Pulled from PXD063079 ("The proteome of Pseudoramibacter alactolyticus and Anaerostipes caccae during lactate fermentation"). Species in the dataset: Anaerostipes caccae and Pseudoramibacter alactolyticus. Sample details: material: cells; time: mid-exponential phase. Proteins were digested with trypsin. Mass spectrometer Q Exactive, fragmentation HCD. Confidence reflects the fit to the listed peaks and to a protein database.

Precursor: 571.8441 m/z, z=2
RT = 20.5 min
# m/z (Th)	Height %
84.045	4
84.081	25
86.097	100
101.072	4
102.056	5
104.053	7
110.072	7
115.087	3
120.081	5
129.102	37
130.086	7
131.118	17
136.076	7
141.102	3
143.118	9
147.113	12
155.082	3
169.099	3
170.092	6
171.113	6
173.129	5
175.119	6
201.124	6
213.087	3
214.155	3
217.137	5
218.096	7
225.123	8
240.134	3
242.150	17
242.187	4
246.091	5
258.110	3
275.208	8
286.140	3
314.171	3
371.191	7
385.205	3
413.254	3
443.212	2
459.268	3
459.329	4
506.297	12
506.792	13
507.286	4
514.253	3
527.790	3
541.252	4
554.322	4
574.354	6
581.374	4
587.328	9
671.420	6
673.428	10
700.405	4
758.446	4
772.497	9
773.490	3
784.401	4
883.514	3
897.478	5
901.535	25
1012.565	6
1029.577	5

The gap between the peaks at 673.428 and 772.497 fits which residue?
The gap is 99.069, which matches valine (V), residue mass 99.068.

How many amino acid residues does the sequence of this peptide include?
10 residues in total.

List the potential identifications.
IQEVVDALKK
Probability correct: 0.99

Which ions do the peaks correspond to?
84.05 imm. E-18, 84.08 imm. K-17, 86.10 imm. L/I, 101.07 imm. Q, 102.06 imm. E, 129.10 y1-18, 130.09 y1-17, 147.11 y1, 214.16 a2, 225.12 b2-17, 242.15 b2, 242.19 int LK, 258.11 int QE, 275.21 y2, 286.14 int VDA, 314.17 int VVD, 371.19 b3, 385.21 int VVDA, 443.21 int EVVD, 459.33 y4, 506.30 y9-18^2, 506.79 y9-17^2, 574.35 y5, 673.43 y6, 772.50 y7, 883.51 y8-18, 901.54 y8, 1012.57 y9-17, 1029.58 y9

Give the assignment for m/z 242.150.
You are looking at b2 at m/z 242.150, which corresponds to the first 2 residues (IQ), charge 1+.

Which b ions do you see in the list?
b2 and b3.